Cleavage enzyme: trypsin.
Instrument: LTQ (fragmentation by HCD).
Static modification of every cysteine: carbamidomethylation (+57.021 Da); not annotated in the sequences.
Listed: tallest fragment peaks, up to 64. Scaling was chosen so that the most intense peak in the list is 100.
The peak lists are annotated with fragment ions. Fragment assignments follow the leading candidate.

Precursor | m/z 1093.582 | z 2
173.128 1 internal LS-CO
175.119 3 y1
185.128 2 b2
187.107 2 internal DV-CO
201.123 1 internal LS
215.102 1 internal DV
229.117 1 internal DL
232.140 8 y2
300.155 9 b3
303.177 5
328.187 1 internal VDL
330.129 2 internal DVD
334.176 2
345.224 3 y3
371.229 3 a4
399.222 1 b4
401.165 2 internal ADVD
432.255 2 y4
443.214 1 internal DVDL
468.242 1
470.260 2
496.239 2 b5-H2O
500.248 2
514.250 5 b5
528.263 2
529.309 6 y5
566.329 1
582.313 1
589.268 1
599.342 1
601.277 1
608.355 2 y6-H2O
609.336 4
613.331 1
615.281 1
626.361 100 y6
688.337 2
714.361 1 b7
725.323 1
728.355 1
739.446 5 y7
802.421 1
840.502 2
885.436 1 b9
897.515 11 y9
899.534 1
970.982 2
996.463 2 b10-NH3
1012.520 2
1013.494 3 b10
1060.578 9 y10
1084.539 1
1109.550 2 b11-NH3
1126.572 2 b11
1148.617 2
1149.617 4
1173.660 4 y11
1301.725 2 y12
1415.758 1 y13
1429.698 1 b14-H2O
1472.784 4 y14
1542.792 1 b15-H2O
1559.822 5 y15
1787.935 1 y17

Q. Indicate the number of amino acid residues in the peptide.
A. It has 21 residues.

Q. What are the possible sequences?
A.
  LADVDLSGNQLYGTIPPSLGR - 99%
Apparently also in the isolation window: YGLLCGSDGLPHLIVNGDQR [z=2] - 303.177 is y2, 334.176 is b3, 589.268 is y5, 688.337 is y6, 1148.617 is y10